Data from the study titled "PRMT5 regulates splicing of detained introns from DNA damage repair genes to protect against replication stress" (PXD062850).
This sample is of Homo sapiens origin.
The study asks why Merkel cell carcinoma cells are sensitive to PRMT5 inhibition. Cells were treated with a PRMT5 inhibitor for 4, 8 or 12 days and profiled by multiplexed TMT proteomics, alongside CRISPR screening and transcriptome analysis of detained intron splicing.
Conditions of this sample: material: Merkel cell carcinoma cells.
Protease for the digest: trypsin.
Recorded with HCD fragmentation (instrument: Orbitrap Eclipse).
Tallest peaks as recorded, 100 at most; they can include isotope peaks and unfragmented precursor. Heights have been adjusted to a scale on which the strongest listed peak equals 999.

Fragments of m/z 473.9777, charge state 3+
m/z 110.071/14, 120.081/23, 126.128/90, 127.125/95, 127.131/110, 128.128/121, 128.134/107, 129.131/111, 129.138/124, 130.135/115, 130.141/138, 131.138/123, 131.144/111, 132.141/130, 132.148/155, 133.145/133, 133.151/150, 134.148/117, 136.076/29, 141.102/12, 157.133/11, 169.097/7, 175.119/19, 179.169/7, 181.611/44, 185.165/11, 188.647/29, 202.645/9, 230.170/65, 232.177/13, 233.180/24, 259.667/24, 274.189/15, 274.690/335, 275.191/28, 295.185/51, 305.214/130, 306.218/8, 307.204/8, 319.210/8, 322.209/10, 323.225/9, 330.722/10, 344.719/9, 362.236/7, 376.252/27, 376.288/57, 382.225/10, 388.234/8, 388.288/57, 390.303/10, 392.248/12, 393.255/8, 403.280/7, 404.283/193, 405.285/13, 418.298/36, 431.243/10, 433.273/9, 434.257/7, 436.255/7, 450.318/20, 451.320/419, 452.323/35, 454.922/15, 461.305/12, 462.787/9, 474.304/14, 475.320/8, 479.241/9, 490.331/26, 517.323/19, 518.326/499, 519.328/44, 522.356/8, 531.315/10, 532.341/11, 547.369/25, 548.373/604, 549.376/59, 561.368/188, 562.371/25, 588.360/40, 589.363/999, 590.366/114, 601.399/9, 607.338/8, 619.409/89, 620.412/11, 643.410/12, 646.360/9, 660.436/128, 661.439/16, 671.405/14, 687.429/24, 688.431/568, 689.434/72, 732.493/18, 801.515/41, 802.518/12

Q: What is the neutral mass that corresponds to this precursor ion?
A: 1418.911 Da [(m/z − 1.00728) × 3].

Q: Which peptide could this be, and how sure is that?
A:
1. [+304.2071]-VNAVIAPK[+304.2071] 99%

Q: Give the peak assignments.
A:
- 451.320: y1
- 548.373: y2
- 274.690: y2²⁺
- 619.409: y3
- 732.493: y4
- 404.283: b1
- 518.326: b2
- 589.363: b3
- 688.431: b4
- 801.515: b5
- 601.399: y3-H2O
- 671.405: b4-NH3
- 376.288: a1
- 490.331: a2
- 561.368: a3
- 660.436: a4
- 141.102: int AP-CO
- 169.097: int AP
- 305.214: tag ion
- 126.128: tag reporter
- 127.125: tag reporter
- 127.131: tag reporter
- 128.128: tag reporter
- 128.134: tag reporter
- 129.131: tag reporter
- 129.138: tag reporter
- 130.135: tag reporter
- 130.141: tag reporter
- 131.138: tag reporter
- 131.144: tag reporter
- 132.141: tag reporter
- 132.148: tag reporter
- 133.145: tag reporter
- 133.151: tag reporter
- 134.148: tag reporter
- 275.191: y2²⁺ 13C
- 306.218: tag ion 13C
- 405.285: b1 13C
- 452.323: y1 13C
- 519.328: b2 13C
- 549.376: y2 13C
- 562.371: a3 13C
- 590.366: b3 13C
- 620.412: y3 13C
- 661.439: a4 13C
- 689.434: b4 13C
- 802.518: b5 13C